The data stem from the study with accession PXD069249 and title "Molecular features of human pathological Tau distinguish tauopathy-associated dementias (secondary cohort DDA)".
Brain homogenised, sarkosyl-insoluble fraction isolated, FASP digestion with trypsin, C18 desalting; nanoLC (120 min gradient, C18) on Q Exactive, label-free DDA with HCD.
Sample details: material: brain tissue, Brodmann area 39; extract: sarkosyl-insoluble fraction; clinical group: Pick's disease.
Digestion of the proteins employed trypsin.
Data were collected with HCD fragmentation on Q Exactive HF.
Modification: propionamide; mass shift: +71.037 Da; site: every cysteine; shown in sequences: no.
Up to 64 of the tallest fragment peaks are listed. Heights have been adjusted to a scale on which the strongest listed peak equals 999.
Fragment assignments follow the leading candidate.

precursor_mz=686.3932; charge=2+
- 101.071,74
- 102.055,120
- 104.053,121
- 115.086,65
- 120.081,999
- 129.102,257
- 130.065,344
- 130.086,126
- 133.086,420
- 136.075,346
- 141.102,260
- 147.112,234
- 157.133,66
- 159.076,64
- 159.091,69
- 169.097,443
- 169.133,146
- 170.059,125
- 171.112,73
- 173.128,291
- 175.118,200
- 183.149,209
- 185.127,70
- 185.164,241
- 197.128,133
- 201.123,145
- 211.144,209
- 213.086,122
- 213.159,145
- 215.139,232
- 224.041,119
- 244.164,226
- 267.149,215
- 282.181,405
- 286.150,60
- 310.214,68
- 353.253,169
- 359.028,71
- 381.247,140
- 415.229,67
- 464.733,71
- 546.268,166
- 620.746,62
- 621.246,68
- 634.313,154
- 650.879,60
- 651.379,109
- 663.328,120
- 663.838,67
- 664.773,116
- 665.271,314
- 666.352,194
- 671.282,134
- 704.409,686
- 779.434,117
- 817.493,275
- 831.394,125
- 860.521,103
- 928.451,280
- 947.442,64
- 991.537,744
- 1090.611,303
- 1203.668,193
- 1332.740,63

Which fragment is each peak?
  120.081 F immonium
  141.102 a2+
  169.097 b2+
  175.118 y1+
  282.181 b3+
  310.214 int. PLV
  353.253 a4+
  381.247 b4+
  650.879 y11++
  704.409 y6+
  817.493 y7+
  991.537 y8+
  1090.611 y9+

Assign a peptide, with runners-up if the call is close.
APLVCLPVFVSR
ID confidence: secure
Other candidates: none in contention

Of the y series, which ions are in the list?
y1, y6, y7, y8, y9 and y11.

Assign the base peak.
The m/z 120.081 peak is F immonium, meaning the immonium ion of phenylalanine.